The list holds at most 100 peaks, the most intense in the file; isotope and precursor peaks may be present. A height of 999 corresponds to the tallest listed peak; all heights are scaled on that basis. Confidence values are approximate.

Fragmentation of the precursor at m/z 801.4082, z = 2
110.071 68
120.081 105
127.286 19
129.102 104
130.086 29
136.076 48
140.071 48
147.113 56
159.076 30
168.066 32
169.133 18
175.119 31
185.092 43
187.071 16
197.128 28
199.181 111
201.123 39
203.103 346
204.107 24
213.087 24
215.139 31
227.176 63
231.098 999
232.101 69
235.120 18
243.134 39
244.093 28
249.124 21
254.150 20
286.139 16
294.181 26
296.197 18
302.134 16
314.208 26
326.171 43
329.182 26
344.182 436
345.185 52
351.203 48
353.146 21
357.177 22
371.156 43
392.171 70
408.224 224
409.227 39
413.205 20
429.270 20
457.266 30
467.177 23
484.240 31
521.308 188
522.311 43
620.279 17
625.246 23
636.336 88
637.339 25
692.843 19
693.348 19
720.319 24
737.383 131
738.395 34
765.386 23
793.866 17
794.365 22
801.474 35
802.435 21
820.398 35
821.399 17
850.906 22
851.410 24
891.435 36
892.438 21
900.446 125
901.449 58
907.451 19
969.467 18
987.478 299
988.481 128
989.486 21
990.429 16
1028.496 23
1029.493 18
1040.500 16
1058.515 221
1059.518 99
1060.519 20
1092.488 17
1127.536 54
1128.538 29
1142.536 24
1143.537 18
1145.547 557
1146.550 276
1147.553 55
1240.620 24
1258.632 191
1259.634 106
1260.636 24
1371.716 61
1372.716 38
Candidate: TELLSASYTDIGGFK [0.99]
Backbone bonds with an ion: 13 of 14; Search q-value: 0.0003
Fragment matches: 147.113 y1 | 294.181 y2 | 351.203 y3 | 408.224 y4 | 521.308 y5 | 636.336 y6 | 737.383 y7 | 900.446 y8 | 987.478 y9 | 1058.515 y10 | 1145.547 y11 | 1258.632 y12 | 1371.716 y13 | 231.098 b2 | 344.182 b3 | 457.266 b4 | 129.102 y1-H2O | 130.086 y1-NH3 | 969.467 y9-H2O | 1040.500 y10-H2O | 1127.536 y11-H2O | 1240.620 y12-H2O | 213.087 b2-H2O | 326.171 b3-H2O | 203.103 a2 | 429.270 a4 | 159.076 int SA | 199.181 int LL-CO | 201.123 int LS | 215.139 int EL-CO | 227.176 int LL | 243.134 int EL | 286.139 int DIG | 296.197 int LLS-H2O | 314.208 int LLS | 467.177 int SYTD | 120.081 immonium F | 136.076 immonium Y | 204.107 a2 13C | 232.101 b2 13C | 345.185 b3 13C | 409.227 y4 13C | 522.311 y5 13C | 637.339 y6 13C | 901.449 y8 13C | 988.481 y9 13C | 989.486 y9 13C2 | 1059.518 y10 13C | 1060.519 y10 13C2 | 1128.538 y11-H2O 13C | 1146.550 y11 13C | 1147.553 y11 13C2 | 1259.634 y12 13C | 1260.636 y12 13C2 | 1372.716 y13 13C

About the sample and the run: Digestion was done with trypsin. Instrument: Orbitrap Exploris 480; fragmentation: HCD.